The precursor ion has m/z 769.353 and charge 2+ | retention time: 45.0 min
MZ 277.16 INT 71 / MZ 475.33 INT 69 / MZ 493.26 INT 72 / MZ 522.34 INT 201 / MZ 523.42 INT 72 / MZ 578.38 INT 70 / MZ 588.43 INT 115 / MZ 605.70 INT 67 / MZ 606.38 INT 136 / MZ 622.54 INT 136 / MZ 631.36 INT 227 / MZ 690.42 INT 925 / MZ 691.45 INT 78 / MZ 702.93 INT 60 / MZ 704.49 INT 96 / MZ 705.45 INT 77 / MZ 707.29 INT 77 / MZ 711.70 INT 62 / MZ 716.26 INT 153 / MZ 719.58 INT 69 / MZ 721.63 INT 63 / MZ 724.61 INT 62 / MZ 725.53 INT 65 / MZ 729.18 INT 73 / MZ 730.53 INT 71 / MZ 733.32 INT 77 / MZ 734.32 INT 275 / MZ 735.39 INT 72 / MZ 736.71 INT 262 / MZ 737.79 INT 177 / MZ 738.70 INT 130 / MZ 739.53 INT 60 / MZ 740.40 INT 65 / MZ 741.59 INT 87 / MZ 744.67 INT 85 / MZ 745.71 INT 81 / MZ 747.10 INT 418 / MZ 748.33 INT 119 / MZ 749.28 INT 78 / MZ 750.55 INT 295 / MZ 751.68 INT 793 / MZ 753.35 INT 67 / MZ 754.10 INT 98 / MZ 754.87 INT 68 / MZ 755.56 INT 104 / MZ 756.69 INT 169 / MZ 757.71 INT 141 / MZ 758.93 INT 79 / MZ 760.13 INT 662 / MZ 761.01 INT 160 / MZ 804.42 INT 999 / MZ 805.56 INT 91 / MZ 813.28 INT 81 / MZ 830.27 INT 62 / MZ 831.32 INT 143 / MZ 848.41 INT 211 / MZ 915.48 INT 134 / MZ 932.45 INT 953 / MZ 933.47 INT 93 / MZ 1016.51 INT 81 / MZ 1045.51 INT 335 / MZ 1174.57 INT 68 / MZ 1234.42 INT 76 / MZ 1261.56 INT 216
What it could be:
- FESEIQNPAW[+31.9898]ER [0.90]
Formula: C67H96N18O24
Calculated monoisotopic mass: 1536.6845 Da
Bond coverage: 8 of 11
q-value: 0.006
Measured neutral mass: 1536.691 Da
Labelled peaks:
- b2, 277.16
- b4-H2O, 475.33
- b4, 493.26
- y3, 522.34
- a5, 578.38
- b5, 606.38
- y10-H2O^2, 622.54
- y10^2, 631.36
- y5, 690.42
- y5 iso1, 691.45
- b6-H2O, 716.26
- b6, 734.32
- b6 iso1, 735.39
- precursor-H2O^2, 760.13
- y6, 804.42
- y6 iso1, 805.56
- b7-NH3, 831.32
- b7, 848.41
- y7-NH3, 915.48
- y7, 932.45
- y7 iso1, 933.47
- b9, 1016.51
- y8, 1045.51
- y9, 1174.57
- b10, 1234.42
- y10, 1261.56

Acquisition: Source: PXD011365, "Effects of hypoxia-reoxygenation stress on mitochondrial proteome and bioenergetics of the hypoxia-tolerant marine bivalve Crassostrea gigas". The sample material stems from Magallana gigas. Recorded for this sample: material: gill mitochondria. The peptides come from proteins digested with trypsin. Fragmentation method: CID. Low-resolution MS/MS; allow 0.5 m/z on fragment masses.